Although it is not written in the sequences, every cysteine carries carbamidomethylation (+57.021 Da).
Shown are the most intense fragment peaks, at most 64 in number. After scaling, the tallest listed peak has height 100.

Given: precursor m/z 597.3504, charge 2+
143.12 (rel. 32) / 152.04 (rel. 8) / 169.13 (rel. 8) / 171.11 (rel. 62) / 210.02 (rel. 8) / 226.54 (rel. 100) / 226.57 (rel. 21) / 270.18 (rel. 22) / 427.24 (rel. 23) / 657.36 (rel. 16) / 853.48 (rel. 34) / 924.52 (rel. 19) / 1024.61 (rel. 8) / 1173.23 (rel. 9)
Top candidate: VAVAPVTFYVK
How sure: 90%
Alternative assignments: none found
Modifications: none
Elemental formula: C59H92N12O14
Calculated monoisotopic mass: 1192.6856 Da
Mass error: +0.5 ppm
Matched intensity: 56%
Protein: Uncharacterized protein (Ferpe_1924, H9UEN0)
Observed mass: 1192.686 Da
Cleavage: one end was not made by the enzyme
Assigned peaks:
| m/z | ion |
|---|---|
| 171.11 | b2+ |
| 853.48 | y7+ |
| 143.12 | a2+ |
| 427.24 | y7++ |
| 270.18 | b3+ |
| 924.52 | y8+ |
| 657.36 | y5+ |

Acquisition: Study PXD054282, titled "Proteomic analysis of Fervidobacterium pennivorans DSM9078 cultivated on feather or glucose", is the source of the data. Taxon: Fervidobacterium pennivorans DSM 9078. Sample details: strain: DSM 9078; genome: CP003260. Digestion of the proteins employed trypsin. Run on Orbitrap Exploris 480.